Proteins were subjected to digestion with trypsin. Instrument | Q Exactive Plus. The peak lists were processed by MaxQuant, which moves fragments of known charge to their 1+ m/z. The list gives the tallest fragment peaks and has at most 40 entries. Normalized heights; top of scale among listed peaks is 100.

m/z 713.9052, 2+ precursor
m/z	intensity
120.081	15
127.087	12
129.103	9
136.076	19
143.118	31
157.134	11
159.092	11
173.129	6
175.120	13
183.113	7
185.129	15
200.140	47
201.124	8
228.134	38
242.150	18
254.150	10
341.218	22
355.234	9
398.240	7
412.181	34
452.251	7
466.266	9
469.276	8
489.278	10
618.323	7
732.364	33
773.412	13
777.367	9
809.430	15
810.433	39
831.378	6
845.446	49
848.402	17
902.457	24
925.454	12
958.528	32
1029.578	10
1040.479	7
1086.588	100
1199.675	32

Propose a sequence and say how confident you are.
NLLGAILNEGGLSR
Match confidence: 99%
Competing matches: none found

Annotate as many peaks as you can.
175.120 y1, 489.278 y5, 618.323 y6, 732.364 y7, 845.446 y8, 958.528 y9, 1029.578 y10, 1086.588 y11, 1199.675 y12, 228.134 b2, 341.218 b3, 398.240 b4, 469.276 b5, 452.251 b5-NH3, 200.140 a2, 157.134 int. AI-CO, 173.129 int. LS-CO, 183.113 int. LS-H2O, 185.129 int. AI, 201.124 int. LS, 242.150 int. LGA, 355.234 int. LLGA

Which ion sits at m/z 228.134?
The ion at m/z 228.134 is b2, corresponding to the first 2 residues (NL), charge 1+.

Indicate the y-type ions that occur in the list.
y1, y5, y6, y7, y8, y9, y10, y11 and y12.